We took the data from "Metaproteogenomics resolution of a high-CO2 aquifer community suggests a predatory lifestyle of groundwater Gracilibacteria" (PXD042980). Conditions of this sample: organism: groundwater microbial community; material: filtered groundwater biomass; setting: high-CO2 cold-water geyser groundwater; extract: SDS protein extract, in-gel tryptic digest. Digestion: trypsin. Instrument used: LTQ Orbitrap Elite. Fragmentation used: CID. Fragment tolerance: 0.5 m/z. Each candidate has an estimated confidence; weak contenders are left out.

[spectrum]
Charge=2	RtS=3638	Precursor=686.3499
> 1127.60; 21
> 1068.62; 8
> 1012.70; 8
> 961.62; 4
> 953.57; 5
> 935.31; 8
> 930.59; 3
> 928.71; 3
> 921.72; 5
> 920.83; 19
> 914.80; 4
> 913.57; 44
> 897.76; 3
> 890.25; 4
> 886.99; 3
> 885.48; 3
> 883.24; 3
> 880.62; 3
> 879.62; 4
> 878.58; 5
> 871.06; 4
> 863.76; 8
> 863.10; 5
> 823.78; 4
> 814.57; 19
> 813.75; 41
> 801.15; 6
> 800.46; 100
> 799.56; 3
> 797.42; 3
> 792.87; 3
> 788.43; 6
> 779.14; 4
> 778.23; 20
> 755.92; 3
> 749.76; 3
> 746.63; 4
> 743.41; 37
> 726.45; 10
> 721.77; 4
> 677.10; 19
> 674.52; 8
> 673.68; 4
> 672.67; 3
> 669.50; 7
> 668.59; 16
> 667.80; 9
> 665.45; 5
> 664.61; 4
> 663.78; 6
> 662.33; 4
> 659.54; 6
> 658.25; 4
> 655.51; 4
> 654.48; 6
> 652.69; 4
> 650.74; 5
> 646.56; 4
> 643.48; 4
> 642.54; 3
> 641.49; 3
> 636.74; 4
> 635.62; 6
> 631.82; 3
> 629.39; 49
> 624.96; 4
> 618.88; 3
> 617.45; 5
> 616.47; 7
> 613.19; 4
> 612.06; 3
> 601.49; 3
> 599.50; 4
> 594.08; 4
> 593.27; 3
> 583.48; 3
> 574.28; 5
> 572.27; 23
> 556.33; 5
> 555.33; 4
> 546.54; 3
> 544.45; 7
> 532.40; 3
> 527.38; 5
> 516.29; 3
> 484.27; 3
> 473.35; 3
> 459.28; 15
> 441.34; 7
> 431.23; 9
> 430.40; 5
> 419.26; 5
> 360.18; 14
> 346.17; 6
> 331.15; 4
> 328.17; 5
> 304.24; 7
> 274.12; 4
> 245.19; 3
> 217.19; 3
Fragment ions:
| m/z | ion |
|---|---|
| 304.24 | y2 +ER |
| 419.26 | y3 +D |
| 532.40 | y4 +I |
| 743.41 | y6 +NP |
| 800.46 | y7 +G |
| 913.57 | y8 +L |
| 1012.70 | y9 +V |
| 1127.60 | y10 +D |
| 245.19 | b2 +IM |
| 360.18 | b3 +D |
| 459.28 | b4 +V |
| 572.27 | b5 +L |
| 953.57 | b9 |
| 1068.62 | b10 +D |
| 441.34 | b4-H2O |
| 217.19 | a2 |
| 431.23 | a4 |
| 544.45 | a5 |
| 629.39 | y5 or b6 |
| 726.45 | b7-NH3 or y6-NH3 |
| 677.10 | p-H2O++ |
Peptide: IMDVLGNPIDER, near certain, 99%
Chemical formula: C58H98N16O20S
Monoisotopic mass: 1370.6864 Da
Precursor error: -0.8 ppm
Intensity explained: 48%
Bonds covered: 8 of 11
Stretches of unproven order: I1-M2, N7-P8, E11-R12